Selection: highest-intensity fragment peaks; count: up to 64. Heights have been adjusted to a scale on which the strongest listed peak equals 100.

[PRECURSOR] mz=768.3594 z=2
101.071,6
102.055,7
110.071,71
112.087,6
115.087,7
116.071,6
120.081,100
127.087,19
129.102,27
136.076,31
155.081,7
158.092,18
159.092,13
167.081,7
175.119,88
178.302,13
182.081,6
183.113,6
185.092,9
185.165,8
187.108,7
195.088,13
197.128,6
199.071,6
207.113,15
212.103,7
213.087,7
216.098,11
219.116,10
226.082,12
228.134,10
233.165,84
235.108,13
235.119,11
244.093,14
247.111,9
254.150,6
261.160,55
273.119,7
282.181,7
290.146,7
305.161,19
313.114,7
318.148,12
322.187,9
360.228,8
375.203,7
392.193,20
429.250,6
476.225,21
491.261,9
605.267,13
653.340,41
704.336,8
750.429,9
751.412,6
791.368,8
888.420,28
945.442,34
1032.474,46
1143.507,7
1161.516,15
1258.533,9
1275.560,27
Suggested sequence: FINESGPSVEWDR (almost certain)
Chemical formula: C68H98N18O23; Mass error: -0.6 ppm; Bonds covered: 11 of 12; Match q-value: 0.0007; Measured neutral mass: 1534.704 Da
Fragment matches:
101.071,6 [none]
102.055,7 [immonium E]
110.071,71 [none]
112.087,6 [immonium R-NH3]
115.087,7 [none]
116.071,6 [none]
120.081,100 [immonium F]
127.087,19 [int. GP-CO]
129.102,27 [none]
136.076,31 [none]
155.081,7 [int. GP]
158.092,18 [y1-NH3]
159.092,13 [immonium W]
167.081,7 [int. PS-H2O]
175.119,88 [y1]
178.302,13 [none]
182.081,6 [none]
183.113,6 [none]
185.092,9 [int. PS]
185.165,8 [none]
187.108,7 [int. SV]
195.088,13 [none]
197.128,6 [none]
199.071,6 [none]
207.113,15 [none]
212.103,7 [none]
213.087,7 [none]
216.098,11 [int. NE-CO]
219.116,10 [none]
226.082,12 [int. NE-H2O]
228.134,10 [int. IN]
233.165,84 [a2]
235.108,13 [none]
235.119,11 [none]
244.093,14 [int. NE]
247.111,9 [none]
254.150,6 [none]
261.160,55 [b2]
273.119,7 [y2-NH3]
282.181,7 [none]
290.146,7 [y2]
305.161,19 [none]
313.114,7 [none]
318.148,12 [none]
322.187,9 [none]
360.228,8 [none]
375.203,7 [b3]
392.193,20 [none]
429.250,6 [none]
476.225,21 [y3]
491.261,9 [none]
605.267,13 [y4]
653.340,41 [none]
704.336,8 [y5]
750.429,9 [none]
751.412,6 [none]
791.368,8 [y6]
888.420,28 [y7]
945.442,34 [y8]
1032.474,46 [y9]
1143.507,7 [y10-H2O]
1161.516,15 [y10]
1258.533,9 [y11-NH3]
1275.560,27 [y11]

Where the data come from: The biological material was derived from Scylla paramamosain. Enzymatic digestion was performed using trypsin. The measurements used Orbitrap Fusion Lumos as the mass spectrometer and HCD for fragmentation.